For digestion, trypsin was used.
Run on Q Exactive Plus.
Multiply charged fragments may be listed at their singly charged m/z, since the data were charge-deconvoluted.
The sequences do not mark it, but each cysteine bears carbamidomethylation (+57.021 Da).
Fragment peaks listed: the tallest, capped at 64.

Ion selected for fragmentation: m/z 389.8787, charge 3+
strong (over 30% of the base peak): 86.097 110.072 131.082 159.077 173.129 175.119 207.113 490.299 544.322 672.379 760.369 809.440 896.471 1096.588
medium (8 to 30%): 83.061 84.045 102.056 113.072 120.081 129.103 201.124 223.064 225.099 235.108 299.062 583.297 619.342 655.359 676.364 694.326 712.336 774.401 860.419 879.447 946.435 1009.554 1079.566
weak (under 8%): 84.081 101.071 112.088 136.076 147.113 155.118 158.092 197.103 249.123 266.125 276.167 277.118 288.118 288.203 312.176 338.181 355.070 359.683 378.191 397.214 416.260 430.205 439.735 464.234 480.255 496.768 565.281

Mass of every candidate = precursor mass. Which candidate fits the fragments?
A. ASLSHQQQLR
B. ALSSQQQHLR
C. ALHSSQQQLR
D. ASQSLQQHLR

The answer is A. Count of matched b and y ions: 10 for A, 5 for B, 6 for C and 5 for D.

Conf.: 99%
Ion assignments:
175.119 → y1
288.203 → y2
416.260 → y3
544.322 → y4
672.379 → y5
809.440 → y6
896.471 → y7
1009.554 → y8
1096.588 → y9
159.077 → b2
158.092 → y1-NH3
655.359 → y5-NH3
879.447 → y7-NH3
439.735 → y7-H2O²⁺
496.768 → y8-NH3²⁺
1079.566 → y9-NH3
131.082 → a2
173.129 → SL-CO internal
197.103 → SH-CO internal
201.124 → SL internal
225.099 → SH internal
266.125 → HQ internal
338.181 → LSH internal
84.045 → Q-NH3 immonium
86.097 → L/I immonium
101.071 → Q immonium
110.072 → H immonium
112.088 → R-NH3 immonium